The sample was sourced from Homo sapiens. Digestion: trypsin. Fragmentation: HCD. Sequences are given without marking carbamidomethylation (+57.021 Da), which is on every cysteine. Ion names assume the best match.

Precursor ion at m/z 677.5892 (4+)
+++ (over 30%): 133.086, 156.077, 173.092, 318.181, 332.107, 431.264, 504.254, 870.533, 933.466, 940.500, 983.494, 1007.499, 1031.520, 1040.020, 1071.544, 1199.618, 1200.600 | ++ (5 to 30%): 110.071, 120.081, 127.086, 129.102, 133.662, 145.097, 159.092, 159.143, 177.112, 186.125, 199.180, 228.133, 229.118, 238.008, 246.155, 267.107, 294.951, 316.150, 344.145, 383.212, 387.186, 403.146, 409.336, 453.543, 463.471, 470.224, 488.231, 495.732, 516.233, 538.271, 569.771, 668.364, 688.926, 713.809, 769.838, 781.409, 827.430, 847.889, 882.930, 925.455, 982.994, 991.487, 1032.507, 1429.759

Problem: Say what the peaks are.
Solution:
y2: 246.155
y3: 383.212
y7: 781.409
y9: 1007.499
y9^2: 504.254
y10^2: 569.771
y15^2: 882.930
y16^2: 933.466
y17^2: 982.994
y18^2: 1040.020
b2: 173.092
b4: 403.146
b5: 516.233
y9-NH3^2: 495.732
y18-NH3^2: 1031.520
b9-H2O: 925.455
a2: 145.097
a5: 488.231
int. TDD: 332.107
int. DDL: 344.145
immonium H: 110.071
immonium W: 159.092

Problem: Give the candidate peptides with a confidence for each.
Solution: ATDDLINVTGRLWNMPENNGLHAR
P(correct): 0.99

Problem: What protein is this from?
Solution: Lariat debranching enzyme (DBR1, Q9UK59), residues 291 to 314.

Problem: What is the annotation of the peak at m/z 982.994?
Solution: The signal at m/z 982.994 corresponds to y17^2, namely the last 17 residues (VTGRLWNMPENNGLHAR), charge 2+.